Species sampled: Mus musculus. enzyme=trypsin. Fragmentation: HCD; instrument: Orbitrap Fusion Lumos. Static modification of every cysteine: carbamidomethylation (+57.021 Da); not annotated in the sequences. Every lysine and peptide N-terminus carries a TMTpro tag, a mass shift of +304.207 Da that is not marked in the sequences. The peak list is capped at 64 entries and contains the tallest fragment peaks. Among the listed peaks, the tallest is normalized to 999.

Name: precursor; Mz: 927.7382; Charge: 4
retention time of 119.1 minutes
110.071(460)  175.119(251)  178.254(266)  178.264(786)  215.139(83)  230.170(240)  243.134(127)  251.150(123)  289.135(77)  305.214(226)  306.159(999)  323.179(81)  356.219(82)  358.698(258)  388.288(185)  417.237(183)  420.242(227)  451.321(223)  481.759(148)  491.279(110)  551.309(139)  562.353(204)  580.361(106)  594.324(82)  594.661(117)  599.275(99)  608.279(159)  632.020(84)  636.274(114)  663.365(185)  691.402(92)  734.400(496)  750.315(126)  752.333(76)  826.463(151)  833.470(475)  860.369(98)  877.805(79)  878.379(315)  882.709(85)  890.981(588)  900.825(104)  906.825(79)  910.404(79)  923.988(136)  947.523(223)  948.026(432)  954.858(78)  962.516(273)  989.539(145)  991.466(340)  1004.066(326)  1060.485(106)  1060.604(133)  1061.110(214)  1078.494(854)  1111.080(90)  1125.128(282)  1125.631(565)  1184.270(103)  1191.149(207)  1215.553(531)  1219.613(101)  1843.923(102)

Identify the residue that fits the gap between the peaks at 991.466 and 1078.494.
Delta = 87.028; match: serine (S) (residue mass 87.032).

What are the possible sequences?
DAATAVEQEKEILLEMIHSIQNSQDMR (0.99)

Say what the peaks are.
y1 +R = 175.119; y2 +M = 306.159; y5 +SQD = 636.274; y6 +N = 750.315; y7 +Q = 878.379; y8 +I = 991.466; y9 +S = 1078.494; y10 +H = 1215.553; y10++ = 608.279; b1 +D = 420.242; b2 +A = 491.279; b4 +AT = 663.365; b5 +A = 734.400; b6 +V = 833.470; b7 +E = 962.516; b9 +QE = 1219.613; b10++ +K = 826.463; b11++ +E = 890.981; b12++ +I = 947.523; b13++ +L = 1004.066; b14++ +L = 1060.604; b15++ +E = 1125.128; y2-NH3 = 289.135; y7-H2O = 860.369; y9-H2O = 1060.485; y10-H2O++ = 599.275; EI-CO internal = 215.139; EI internal = 243.134; IH internal = 251.150; EIL internal = 356.219; EK internal = 562.353; H immonium = 110.071; cleaved tag = 305.214; b12++ isotope = 948.026; b14++ isotope = 1061.110; b15++ isotope = 1125.631

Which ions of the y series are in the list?
y1, y2, y5, y6, y7, y8, y9 and y10.

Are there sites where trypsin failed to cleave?
Yes: after K10 (1 in all).